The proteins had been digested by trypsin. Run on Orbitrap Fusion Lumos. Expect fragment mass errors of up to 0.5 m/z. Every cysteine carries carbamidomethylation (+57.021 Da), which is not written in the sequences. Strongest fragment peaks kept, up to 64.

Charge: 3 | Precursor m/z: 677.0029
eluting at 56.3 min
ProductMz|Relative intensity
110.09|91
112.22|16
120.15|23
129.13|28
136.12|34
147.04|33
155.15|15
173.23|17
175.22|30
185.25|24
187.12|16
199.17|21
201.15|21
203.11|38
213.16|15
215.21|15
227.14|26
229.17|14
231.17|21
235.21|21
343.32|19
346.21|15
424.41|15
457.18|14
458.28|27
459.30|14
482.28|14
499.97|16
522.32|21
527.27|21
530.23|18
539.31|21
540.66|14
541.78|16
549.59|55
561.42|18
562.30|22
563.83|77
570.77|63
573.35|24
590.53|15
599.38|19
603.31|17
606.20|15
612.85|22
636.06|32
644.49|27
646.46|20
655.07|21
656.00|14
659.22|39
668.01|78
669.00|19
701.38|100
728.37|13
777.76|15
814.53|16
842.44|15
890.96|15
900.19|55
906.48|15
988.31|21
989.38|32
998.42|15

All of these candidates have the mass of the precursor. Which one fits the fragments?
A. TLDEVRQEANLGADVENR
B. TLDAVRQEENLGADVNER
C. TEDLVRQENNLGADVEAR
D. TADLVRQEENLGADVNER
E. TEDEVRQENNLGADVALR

E

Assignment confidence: secure
Peak annotations: y1 +R = 175.22, y4 +VAL = 458.28, y5 +D = 573.35, y6 +A = 644.49, y7 +G = 701.38, y8 +L = 814.53, y13++ = 728.37, y15++ +EV = 842.44, y15+++ = 562.30, y16++ +D = 900.19, b2 +TE = 231.17, b3 +D = 346.21, b4-H2O = 457.18, b10-H2O++ = 599.38, a2 = 203.11